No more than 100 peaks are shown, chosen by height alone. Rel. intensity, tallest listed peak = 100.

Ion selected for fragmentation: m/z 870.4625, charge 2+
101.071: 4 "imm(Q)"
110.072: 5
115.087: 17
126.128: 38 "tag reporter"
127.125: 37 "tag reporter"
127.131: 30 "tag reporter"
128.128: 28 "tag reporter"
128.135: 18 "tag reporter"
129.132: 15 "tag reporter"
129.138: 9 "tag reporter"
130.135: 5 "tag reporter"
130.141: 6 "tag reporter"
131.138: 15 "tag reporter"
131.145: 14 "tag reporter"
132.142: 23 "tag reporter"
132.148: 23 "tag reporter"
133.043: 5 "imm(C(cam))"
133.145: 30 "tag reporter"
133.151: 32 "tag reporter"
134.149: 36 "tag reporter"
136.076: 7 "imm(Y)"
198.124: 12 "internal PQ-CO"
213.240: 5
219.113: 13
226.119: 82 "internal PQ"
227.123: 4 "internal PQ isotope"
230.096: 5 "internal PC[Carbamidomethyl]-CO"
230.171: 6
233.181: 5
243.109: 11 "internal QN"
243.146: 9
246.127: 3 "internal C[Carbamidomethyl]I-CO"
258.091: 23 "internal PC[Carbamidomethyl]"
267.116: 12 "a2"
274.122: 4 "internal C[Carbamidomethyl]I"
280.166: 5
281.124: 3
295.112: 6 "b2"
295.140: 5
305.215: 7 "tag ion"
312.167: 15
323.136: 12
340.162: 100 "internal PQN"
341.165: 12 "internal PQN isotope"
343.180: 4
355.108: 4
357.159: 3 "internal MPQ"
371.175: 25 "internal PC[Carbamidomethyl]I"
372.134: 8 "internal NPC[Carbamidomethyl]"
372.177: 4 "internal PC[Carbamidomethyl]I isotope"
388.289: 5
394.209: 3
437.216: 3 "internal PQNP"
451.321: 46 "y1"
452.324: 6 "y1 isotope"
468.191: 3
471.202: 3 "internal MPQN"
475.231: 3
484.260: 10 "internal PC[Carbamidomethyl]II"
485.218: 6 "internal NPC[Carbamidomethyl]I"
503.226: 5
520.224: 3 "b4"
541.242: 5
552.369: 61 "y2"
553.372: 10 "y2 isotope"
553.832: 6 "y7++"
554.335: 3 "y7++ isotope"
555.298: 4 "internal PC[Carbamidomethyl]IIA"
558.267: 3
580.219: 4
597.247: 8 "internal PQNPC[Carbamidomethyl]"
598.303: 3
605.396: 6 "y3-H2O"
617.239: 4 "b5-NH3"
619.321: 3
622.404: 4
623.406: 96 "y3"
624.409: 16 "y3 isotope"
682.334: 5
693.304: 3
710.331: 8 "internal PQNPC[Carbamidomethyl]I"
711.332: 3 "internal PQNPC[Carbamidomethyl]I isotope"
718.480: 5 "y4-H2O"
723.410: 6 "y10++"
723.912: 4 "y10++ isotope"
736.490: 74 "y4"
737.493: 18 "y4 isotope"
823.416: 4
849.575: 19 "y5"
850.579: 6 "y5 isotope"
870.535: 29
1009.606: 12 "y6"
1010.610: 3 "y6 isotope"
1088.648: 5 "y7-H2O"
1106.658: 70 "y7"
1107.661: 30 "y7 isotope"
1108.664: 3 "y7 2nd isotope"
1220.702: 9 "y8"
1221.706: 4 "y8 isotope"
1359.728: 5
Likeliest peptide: YMPQNPC[Carbamidomethyl]IIATK[TMTpro] 99%
Mods: carbamidomethylation on C7 and a TMTpro tag on K12; Chemical formula: C71[13C]7H127N17[15N]2O21S2; Theoretical neutral mass: 1738.9071 Da; Backbone bonds with an ion: 9 of 11; Source protein: Histone-binding protein RBBP4 (RBBP4, Q09028); Position in protein: 132-143; Measured neutral mass: 1738.910 Da

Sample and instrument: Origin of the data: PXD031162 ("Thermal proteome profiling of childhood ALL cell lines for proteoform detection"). Sample organism: Homo sapiens. Recorded for this sample: material: cells; health: childhood B cell precursor acute lymphoblastic leukemia; extract: soluble protein after heat treatment; fraction: 55. Digested with trypsin. The fragmentation method was HCD, and the measurements were made on Q Exactive HF.